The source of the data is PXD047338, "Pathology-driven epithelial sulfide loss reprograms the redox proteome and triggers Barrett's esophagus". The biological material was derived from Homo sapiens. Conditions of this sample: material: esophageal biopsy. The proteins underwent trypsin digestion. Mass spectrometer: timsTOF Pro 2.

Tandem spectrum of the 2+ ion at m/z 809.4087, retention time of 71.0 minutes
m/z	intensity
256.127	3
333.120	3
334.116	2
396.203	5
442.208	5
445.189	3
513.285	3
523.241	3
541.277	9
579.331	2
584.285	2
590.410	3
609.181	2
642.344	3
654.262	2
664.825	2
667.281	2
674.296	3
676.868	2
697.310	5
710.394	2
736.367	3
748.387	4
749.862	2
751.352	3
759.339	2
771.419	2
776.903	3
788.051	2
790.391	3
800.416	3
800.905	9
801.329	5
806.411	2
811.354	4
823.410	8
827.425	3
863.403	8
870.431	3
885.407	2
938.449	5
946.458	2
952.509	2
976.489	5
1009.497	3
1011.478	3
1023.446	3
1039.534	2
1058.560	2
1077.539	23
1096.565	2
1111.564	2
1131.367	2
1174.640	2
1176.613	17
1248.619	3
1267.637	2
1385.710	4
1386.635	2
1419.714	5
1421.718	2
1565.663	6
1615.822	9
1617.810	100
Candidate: PTGWVTIDENTGSIK [near certain]
Mods: none
Explained intensity: 57%
Backbone bonds with an ion: 7 of 14
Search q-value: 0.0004
Protein match: Desmocollin-2 (DSC2, Q02487)
Location: 514-528
Protein's organism: Homo sapiens
Precursor neutral mass: 1616.803 Da
Peptide ends: one end was not made by the enzyme
Order taken from the database: P1-T2, E9-K15
Peak annotations:
256.127	3	b3
333.120	3	none
334.116	2	none
396.203	5	none
442.208	5	b4
445.189	3	none
513.285	3	a5
523.241	3	none
541.277	9	b5
579.331	2	none
584.285	2	none
590.410	3	none
609.181	2	none
642.344	3	none
654.262	2	none
664.825	2	none
667.281	2	none
674.296	3	none
676.868	2	none
697.310	5	none
710.394	2	none
736.367	3	none
748.387	4	y7
749.862	2	none
751.352	3	none
759.339	2	none
771.419	2	none
776.903	3	none
788.051	2	none
790.391	3	none
800.416	3	parent-H2O 2+
800.905	9	parent-NH3 2+
801.329	5	none
806.411	2	none
811.354	4	none
823.410	8	none
827.425	3	none
863.403	8	y8
870.431	3	b8
885.407	2	none
938.449	5	none
946.458	2	none
952.509	2	none
976.489	5	y9
1009.497	3	none
1011.478	3	none
1023.446	3	none
1039.534	2	none
1058.560	2	none
1077.539	23	y10
1096.565	2	none
1111.564	2	none
1131.367	2	none
1174.640	2	none
1176.613	17	y11
1248.619	3	none
1267.637	2	none
1385.710	4	none
1386.635	2	none
1419.714	5	y13
1421.718	2	none
1565.663	6	none
1615.822	9	none
1617.810	100	parent